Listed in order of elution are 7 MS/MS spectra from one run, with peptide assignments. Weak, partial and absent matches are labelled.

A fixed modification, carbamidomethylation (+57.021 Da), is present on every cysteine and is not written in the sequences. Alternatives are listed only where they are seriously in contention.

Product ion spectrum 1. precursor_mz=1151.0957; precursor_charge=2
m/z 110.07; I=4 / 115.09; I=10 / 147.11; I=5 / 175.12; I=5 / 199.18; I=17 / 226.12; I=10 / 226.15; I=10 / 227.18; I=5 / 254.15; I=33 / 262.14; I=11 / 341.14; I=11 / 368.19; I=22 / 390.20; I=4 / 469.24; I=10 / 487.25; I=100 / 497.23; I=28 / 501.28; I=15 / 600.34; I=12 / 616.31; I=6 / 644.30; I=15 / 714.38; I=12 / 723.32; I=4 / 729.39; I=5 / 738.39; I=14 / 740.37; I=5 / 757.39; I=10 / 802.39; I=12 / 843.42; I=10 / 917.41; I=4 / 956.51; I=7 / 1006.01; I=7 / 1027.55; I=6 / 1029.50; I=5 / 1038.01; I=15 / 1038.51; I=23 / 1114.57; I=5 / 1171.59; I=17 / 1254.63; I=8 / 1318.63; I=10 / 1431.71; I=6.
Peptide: LIPK[+42.0106]N[+0.9840]EFLMGSALENLPQDK with an M+1 precursor (90%)
Mods: acetylation on K4 and deamidation on N5
Chemical formula: C103H166N24O33S
Protein match: Probable adenylyltransferase/sulfurtransferase MoeZ (SCO5178, Q9FCL0)
Matched peaks:
m/z 110.07; I=4 = ? / 115.09; I=10 = ? / 147.11; I=5 = y1 / 175.12; I=5 = ? / 199.18; I=17 = a2 / 226.12; I=10 = internal PQ / 226.15; I=10 = ? / 227.18; I=5 = b2 / 254.15; I=33 = ? / 262.14; I=11 = y2 / 341.14; I=11 = internal PQD / 368.19; I=22 = ? / 390.20; I=4 = y3 / 469.24; I=10 = y4-H2O / 487.25; I=100 = y4 / 497.23; I=28 = ? / 501.28; I=15 = ? / 600.34; I=12 = y5 / 616.31; I=6 = ? / 644.30; I=15 = ? / 714.38; I=12 = y6 / 723.32; I=4 = ? / 729.39; I=5 = b13^2 / 738.39; I=14 = ? / 740.37; I=5 = ? / 757.39; I=10 = ? / 802.39; I=12 = ? / 843.42; I=10 = y7 / 917.41; I=4 = ? / 956.51; I=7 = y8 / 1006.01; I=7 = ? / 1027.55; I=6 = y9 / 1029.50; I=5 = ? / 1038.01; I=15 = ? / 1038.51; I=23 = ? / 1114.57; I=5 = y10 / 1171.59; I=17 = y11 / 1254.63; I=8 = ? / 1318.63; I=10 = ? / 1431.71; I=6 = ?.

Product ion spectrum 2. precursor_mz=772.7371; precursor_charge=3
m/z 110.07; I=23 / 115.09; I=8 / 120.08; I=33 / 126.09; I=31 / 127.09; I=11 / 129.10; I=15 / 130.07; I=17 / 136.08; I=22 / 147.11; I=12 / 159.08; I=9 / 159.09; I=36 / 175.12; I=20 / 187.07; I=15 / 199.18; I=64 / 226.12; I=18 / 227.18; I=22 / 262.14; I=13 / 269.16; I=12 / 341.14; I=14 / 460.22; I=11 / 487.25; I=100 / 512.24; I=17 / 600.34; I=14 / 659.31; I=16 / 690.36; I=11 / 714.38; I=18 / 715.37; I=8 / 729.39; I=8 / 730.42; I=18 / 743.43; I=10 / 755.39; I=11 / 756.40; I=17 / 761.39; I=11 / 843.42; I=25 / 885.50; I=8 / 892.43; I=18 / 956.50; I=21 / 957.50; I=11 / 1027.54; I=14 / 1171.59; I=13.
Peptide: LIPK[+42.0106]NEFLM[+15.9949]GSALENLPQDK with an M+1 precursor (98%)
Mods: acetylation on K4 and oxidation on M9
Chemical formula: C103H167N25O33S
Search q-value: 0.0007
Protein match: Probable adenylyltransferase/sulfurtransferase MoeZ (SCO5178, Q9FCL0)
Matched peaks:
m/z 110.07; I=23 = ? / 115.09; I=8 = ? / 120.08; I=33 = imm(F) / 126.09; I=31 = imm(K(ac)-NH3) / 127.09; I=11 = ? / 129.10; I=15 = y1-H2O / 130.07; I=17 = ? / 136.08; I=22 = ? / 147.11; I=12 = y1 / 159.08; I=9 = internal SA / 159.09; I=36 = ? / 175.12; I=20 = ? / 187.07; I=15 = ? / 199.18; I=64 = a2 / 226.12; I=18 = internal PQ / 227.18; I=22 = b2 / 262.14; I=13 = y2 / 269.16; I=12 = ? / 341.14; I=14 = internal PQD / 460.22; I=11 = ? / 487.25; I=100 = y4 / 512.24; I=17 = ? / 600.34; I=14 = y5 / 659.31; I=16 = ? / 690.36; I=11 = ? / 714.38; I=18 = y6 / 715.37; I=8 = ? / 729.39; I=8 = ? / 730.42; I=18 = ? / 743.43; I=10 = ? / 755.39; I=11 = ? / 756.40; I=17 = ? / 761.39; I=11 = ? / 843.42; I=25 = y7 / 885.50; I=8 = ? / 892.43; I=18 = ? / 956.50; I=21 = y8 / 957.50; I=11 = ? / 1027.54; I=14 = y9 / 1171.59; I=13 = y11.

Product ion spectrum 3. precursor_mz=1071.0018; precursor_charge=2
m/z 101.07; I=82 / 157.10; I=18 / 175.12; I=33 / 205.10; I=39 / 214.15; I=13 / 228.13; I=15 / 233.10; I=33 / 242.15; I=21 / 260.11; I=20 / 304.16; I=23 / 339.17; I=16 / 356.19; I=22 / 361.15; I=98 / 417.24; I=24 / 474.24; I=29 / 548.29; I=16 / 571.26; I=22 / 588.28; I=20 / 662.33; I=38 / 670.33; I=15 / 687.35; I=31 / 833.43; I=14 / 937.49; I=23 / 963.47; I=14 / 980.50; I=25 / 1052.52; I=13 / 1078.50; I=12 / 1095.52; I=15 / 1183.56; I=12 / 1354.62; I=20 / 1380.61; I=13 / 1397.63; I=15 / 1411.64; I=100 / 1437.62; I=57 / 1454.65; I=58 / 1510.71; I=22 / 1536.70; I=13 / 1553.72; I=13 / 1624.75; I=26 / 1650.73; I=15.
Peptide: TMQLNVGGNMDFK[+43.0058]NMLER (90%)
Mods: carbamylation on K13
Chemical formula: C88H145N27O29S3
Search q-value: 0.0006
Protein match: Myo-inositol-1-phosphate synthase GAPDH-like domain-containing protein (SCO3899, Q9X8T5)
Matched peaks:
m/z 101.07; I=82 = imm(Q) / 157.10; I=18 = internal VG / 175.12; I=33 = y1 / 205.10; I=39 = a2 / 214.15; I=13 = internal QL-CO / 228.13; I=15 = internal LN / 233.10; I=33 = b2 / 242.15; I=21 = internal QL / 260.11; I=20 = internal MQ / 304.16; I=23 = y2 / 339.17; I=16 = ? / 356.19; I=22 = internal QLN / 361.15; I=98 = b3 / 417.24; I=24 = y3 / 474.24; I=29 = b4 / 548.29; I=16 = y4 / 571.26; I=22 = b5-NH3 / 588.28; I=20 = b5 / 662.33; I=38 = y5 / 670.33; I=15 = b6-NH3 / 687.35; I=31 = b6 / 833.43; I=14 = y6 / 937.49; I=23 = ? / 963.47; I=14 = y7-NH3 / 980.50; I=25 = y7 / 1052.52; I=13 = ? / 1078.50; I=12 = y8-NH3 / 1095.52; I=15 = y8 / 1183.56; I=12 = ? / 1354.62; I=20 = ? / 1380.61; I=13 = y11-NH3 / 1397.63; I=15 = y11 / 1411.64; I=100 = ? / 1437.62; I=57 = y12-NH3 / 1454.65; I=58 = y12 / 1510.71; I=22 = ? / 1536.70; I=13 = y13-NH3 / 1553.72; I=13 = y13 / 1624.75; I=26 = ? / 1650.73; I=15 = y14-NH3.

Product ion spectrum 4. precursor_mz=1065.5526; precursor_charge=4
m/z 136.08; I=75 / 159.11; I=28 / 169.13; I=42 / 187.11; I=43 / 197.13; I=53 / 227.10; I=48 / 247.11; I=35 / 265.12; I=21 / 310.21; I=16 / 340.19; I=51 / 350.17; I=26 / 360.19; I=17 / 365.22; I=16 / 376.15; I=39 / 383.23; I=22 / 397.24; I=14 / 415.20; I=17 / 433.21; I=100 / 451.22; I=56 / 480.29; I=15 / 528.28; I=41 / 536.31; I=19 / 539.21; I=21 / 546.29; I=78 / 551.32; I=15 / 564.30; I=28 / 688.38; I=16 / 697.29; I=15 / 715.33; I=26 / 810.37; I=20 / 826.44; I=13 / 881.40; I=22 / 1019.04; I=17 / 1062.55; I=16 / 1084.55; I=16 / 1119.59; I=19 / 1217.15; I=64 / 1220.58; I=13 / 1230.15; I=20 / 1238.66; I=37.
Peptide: unassigned

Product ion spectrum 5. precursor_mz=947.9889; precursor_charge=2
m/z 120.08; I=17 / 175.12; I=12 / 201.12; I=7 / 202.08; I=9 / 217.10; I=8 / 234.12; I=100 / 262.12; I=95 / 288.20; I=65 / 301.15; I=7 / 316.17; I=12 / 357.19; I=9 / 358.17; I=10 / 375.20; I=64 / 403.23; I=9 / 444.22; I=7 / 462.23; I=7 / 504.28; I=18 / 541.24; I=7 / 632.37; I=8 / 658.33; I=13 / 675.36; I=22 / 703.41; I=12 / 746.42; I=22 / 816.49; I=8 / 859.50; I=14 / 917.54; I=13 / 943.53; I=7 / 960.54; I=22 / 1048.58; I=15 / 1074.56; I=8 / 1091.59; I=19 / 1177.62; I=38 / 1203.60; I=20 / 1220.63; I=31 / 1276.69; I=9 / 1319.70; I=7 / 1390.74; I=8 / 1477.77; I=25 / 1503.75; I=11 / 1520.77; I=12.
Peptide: NFISNVEMTLAK[+43.0058]TDLR (35%)
Matched peaks:
m/z 120.08; I=17 = imm(F) / 175.12; I=12 = y1 / 201.12; I=7 = internal IS / 202.08; I=9 = internal SN / 217.10; I=8 = ? / 234.12; I=100 = a2 / 262.12; I=95 = b2 / 288.20; I=65 = y2 / 301.15; I=7 = internal SNV / 316.17; I=12 = ? / 357.19; I=9 = b3-H2O / 358.17; I=10 = b3-NH3 / 375.20; I=64 = b3 / 403.23; I=9 = y3 / 444.22; I=7 = b4-H2O / 462.23; I=7 = b4 / 504.28; I=18 = y4 / 541.24; I=7 = ? / 632.37; I=8 = ? / 658.33; I=13 = ? / 675.36; I=22 = ? / 703.41; I=12 = ? / 746.42; I=22 = y6 / 816.49; I=8 = ? / 859.50; I=14 = y7 / 917.54; I=13 = ? / 943.53; I=7 = y8-NH3 / 960.54; I=22 = y8 / 1048.58; I=15 = ? / 1074.56; I=8 = y9-NH3 / 1091.59; I=19 = y9 / 1177.62; I=38 = ? / 1203.60; I=20 = y10-NH3 / 1220.63; I=31 = y10 / 1276.69; I=9 = ? / 1319.70; I=7 = y11 / 1390.74; I=8 = ? / 1477.77; I=25 = ? / 1503.75; I=11 = y13-NH3 / 1520.77; I=12 = y13.

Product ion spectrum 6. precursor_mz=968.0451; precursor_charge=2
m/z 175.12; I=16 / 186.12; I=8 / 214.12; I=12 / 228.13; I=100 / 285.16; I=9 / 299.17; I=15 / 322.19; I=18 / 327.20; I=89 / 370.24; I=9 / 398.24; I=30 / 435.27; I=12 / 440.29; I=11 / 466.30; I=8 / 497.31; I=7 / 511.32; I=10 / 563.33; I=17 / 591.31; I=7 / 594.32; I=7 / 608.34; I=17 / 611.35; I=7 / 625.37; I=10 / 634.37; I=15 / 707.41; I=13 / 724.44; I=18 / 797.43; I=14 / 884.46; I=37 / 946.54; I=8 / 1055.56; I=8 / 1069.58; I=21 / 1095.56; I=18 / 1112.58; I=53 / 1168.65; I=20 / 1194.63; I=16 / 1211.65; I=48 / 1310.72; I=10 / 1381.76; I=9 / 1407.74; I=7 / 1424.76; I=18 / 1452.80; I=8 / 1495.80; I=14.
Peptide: LNVLANVVGK[+43.0058]SYAQIFR (90%)
Mods: carbamylation on K10
Chemical formula: C88H143N25O24
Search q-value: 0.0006
Protein match: Multifunctional 2-oxoglutarate metabolism enzyme (SCO5281, Q9FBR4)
Matched peaks:
m/z 175.12; I=16 = y1 / 186.12; I=8 = internal NV-CO / 214.12; I=12 = internal NV / 228.13; I=100 = b2 / 285.16; I=9 = internal ANV / 299.17; I=15 = internal LAN / 322.19; I=18 = y2 / 327.20; I=89 = b3 / 370.24; I=9 = ? / 398.24; I=30 = internal NVLA / 435.27; I=12 = y3 / 440.29; I=11 = b4 / 466.30; I=8 = ? / 497.31; I=7 = ? / 511.32; I=10 = b5 / 563.33; I=17 = y4 / 591.31; I=7 = ? / 594.32; I=7 = ? / 608.34; I=17 = b6-NH3 / 611.35; I=7 = ? / 625.37; I=10 = b6 / 634.37; I=15 = y5 / 707.41; I=13 = b7-NH3 / 724.44; I=18 = b7 / 797.43; I=14 = y6 / 884.46; I=37 = y7 / 946.54; I=8 = ? / 1055.56; I=8 = y8 / 1069.58; I=21 = ? / 1095.56; I=18 = y9-NH3 / 1112.58; I=53 = y9 / 1168.65; I=20 = ? / 1194.63; I=16 = y10-NH3 / 1211.65; I=48 = y10 / 1310.72; I=10 = y11 / 1381.76; I=9 = ? / 1407.74; I=7 = y12-NH3 / 1424.76; I=18 = y12 / 1452.80; I=8 = ? / 1495.80; I=14 = y13.

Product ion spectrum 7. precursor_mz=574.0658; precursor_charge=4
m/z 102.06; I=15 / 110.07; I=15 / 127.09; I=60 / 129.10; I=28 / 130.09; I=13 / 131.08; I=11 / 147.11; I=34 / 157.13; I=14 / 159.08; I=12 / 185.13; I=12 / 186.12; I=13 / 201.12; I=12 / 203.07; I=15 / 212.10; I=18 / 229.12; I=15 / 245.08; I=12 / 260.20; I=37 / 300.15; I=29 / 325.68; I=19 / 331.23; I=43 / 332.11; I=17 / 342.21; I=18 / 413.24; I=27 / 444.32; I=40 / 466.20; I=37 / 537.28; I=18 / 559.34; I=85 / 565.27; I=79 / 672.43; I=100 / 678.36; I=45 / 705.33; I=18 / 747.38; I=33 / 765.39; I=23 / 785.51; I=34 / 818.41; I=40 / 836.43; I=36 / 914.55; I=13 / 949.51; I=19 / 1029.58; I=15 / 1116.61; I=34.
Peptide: AAAHDVLSALGK[+42.0106]SDELLDIALK with an M+1 precursor (99%)
Mods: acetylation on K12
Chemical formula: C101H170N26O34
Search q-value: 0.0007
Protein match: Citrate synthase (citA, Q9R339)
Matched peaks:
m/z 102.06; I=15 = imm(E) / 110.07; I=15 = imm(H) / 127.09; I=60 = ? / 129.10; I=28 = y1-H2O / 130.09; I=13 = y1-NH3 / 131.08; I=11 = internal SA-CO / 147.11; I=34 = y1 / 157.13; I=14 = internal AL-CO / 159.08; I=12 = internal SA / 185.13; I=12 = internal AL / 186.12; I=13 = a3 / 201.12; I=12 = internal LS / 203.07; I=15 = internal SD / 212.10; I=18 = ? / 229.12; I=15 = ? / 245.08; I=12 = internal DE / 260.20; I=37 = y2 / 300.15; I=29 = internal DIA / 325.68; I=19 = ? / 331.23; I=43 = y3 / 332.11; I=17 = internal SDE / 342.21; I=18 = ? / 413.24; I=27 = internal LDIA / 444.32; I=40 = y4 / 466.20; I=37 = b5 / 537.28; I=18 = a6 / 559.34; I=85 = y5 / 565.27; I=79 = b6 / 672.43; I=100 = y6 / 678.36; I=45 = b7 / 705.33; I=18 = ? / 747.38; I=33 = b8-H2O / 765.39; I=23 = b8 / 785.51; I=34 = y7 / 818.41; I=40 = b9-H2O / 836.43; I=36 = b9 / 914.55; I=13 = y8 / 949.51; I=19 = b10 / 1029.58; I=15 = y9 / 1116.61; I=34 = y10.

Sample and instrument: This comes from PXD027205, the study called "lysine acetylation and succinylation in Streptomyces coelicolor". The sample derives from Streptomyces coelicolor. The study maps lysine acetylation and succinylation in Streptomyces coelicolor and tests how deleting the sirtuin-type deacylases CobB1 and CobB2 changes them. Wild type was profiled for the acetylome, and wild type, ∆SccobB1 and ∆SccobB2 were quantified in three biological replicates after antibody enrichment of acetylated or succinylated peptides. Mycelium from TSB with 50 mM glucose was lysed in urea buffer with deacetylase inhibitors, TCA-precipitated and trypsin-digested. Acetyl- or succinyl-lysine peptides were enriched with antibody beads and run by nanoLC-MS/MS, data-dependent top 20, on a Q Exactive Orbitrap. Recorded for this sample: strain: M145; material: mycelium cells; medium: TSB with 50 mM glucose; time: log phase, 2 days. Enzyme: trypsin. Which instrument and fragmentation? Q Exactive HF-X and HCD.